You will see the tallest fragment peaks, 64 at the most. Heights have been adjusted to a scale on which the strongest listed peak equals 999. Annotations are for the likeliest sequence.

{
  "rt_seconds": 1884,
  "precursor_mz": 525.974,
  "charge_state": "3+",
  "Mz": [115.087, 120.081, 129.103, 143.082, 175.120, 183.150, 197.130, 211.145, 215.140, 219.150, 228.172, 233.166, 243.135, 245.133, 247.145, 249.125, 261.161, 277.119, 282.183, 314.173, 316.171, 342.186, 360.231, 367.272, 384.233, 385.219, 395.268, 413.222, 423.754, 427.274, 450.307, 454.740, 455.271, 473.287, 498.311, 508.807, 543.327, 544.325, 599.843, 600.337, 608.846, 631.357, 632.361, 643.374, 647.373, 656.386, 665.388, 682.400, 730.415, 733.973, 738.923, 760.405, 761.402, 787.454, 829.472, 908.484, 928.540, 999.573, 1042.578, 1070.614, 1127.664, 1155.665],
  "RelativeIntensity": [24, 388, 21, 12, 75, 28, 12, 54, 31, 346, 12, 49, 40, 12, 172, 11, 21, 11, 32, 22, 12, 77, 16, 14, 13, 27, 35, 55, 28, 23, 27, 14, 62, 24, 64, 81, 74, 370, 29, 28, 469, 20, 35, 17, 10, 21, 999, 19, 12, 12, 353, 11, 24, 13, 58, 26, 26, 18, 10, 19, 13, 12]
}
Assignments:
115.087 → int. AA-CO
120.081 → imm(F)
143.082 → int. AA
175.120 → y1+
197.130 → int. TI-H2O
215.140 → int. TI
219.150 → a2+
233.166 → int. FL-CO
243.135 → int. LE
247.145 → b2+
261.161 → int. FL
314.173 → int. LEA
360.231 → b3+
423.754 → y7++
473.287 → y8++
508.807 → y9++
543.327 → y5+
544.325 → y10++
599.843 → y11-H2O++
600.337 → y11-NH3++
608.846 → y11++
656.386 → y12-H2O++
665.388 → y12++
682.400 → y6-NH3+
730.415 → b7+
738.923 → y13++
829.472 → y7-NH3+
928.540 → y8-NH3+
999.573 → y9-NH3+
1070.614 → y10-NH3+
Proposed sequence: VFLEAAVFRPGTIR, 99%
Modified residues: none
Calculated monoisotopic mass: 1574.8933 Da
Cleavages seen: 9 of 13
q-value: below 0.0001
Source protein: Phenylalanine--tRNA ligase beta subunit (pheT, Q728S0)
Protein positions: 333-346
Taxon: Nitratidesulfovibrio vulgaris
Order not shown by the fragments: F8-R9, P10-I13

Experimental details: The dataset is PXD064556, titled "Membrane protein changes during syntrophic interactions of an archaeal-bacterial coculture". Organisms in this study: Nitratidesulfovibrio vulgaris str. Hildenborough and Methanococcus maripaludis S2. Recorded for this sample: material: whole cells; medium: CCMA medium, anaerobic, 37 °C; time: stationary phase. The sample was digested using trypsin. The mass spectrometer used was Orbitrap Exploris 480, with HCD as the fragmentation method.